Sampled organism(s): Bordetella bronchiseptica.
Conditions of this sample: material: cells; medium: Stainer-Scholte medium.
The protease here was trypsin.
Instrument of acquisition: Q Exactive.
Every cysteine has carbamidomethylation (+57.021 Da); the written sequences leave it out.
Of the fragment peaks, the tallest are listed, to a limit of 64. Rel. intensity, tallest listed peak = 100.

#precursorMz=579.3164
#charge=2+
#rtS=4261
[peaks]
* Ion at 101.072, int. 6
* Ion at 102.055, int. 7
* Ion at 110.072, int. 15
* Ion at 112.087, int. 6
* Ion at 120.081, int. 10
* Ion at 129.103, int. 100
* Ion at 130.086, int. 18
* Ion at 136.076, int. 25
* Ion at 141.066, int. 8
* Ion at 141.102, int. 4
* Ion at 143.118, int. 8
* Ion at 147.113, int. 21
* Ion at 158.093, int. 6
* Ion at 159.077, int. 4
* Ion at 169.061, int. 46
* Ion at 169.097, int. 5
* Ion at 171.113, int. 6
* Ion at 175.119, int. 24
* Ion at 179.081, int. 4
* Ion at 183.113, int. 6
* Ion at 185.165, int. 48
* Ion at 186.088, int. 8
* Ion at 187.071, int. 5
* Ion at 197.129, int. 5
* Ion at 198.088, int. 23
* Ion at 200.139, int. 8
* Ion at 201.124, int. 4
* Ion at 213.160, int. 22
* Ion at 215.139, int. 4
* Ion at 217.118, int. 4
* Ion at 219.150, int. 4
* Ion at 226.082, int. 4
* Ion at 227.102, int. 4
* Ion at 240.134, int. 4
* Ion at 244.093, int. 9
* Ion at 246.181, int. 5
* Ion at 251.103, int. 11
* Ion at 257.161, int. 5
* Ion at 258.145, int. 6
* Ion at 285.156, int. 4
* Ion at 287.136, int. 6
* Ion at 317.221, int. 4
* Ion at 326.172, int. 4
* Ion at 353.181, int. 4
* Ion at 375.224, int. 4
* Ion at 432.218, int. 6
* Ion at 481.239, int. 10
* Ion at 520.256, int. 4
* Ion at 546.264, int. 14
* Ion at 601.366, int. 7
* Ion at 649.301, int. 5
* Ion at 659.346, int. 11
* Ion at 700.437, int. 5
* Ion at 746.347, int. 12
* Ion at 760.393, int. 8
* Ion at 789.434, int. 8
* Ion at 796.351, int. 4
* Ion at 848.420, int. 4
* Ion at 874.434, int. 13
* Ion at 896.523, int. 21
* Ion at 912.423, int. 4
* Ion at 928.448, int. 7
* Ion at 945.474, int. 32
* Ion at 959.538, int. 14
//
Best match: LVANTINAGER (confident, 99%)
Modified residues: none; Elemental formula: C48H84N16O17; Calculated monoisotopic mass: 1156.6200 Da; Mass error: -1.5 ppm; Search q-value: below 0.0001; From protein: Phosphoenolpyruvate-protein phosphotransferase (ptsP, A0ABR4RDI8); Position in protein: 481-491; Measured neutral mass: 1156.618 Da
Fragment matches: 102.055 immonium E; 112.087 immonium R-NH3; 158.093 y1-NH3; 175.119 y1; 185.165 a2; 213.160 b2; 285.156 VAN internal; 287.136 y2-NH3; 432.218 y4; 546.264 y5; 659.346 y6; 760.393 y7; 874.434 y8; 928.448 y9-NH3; 945.474 y9
Looks chimeric with: AKGIEITAVEK [z=2] - 147.113 y1; 200.139 b2; 257.161 b3; 375.224 y3; 789.434 y7; 959.538 y9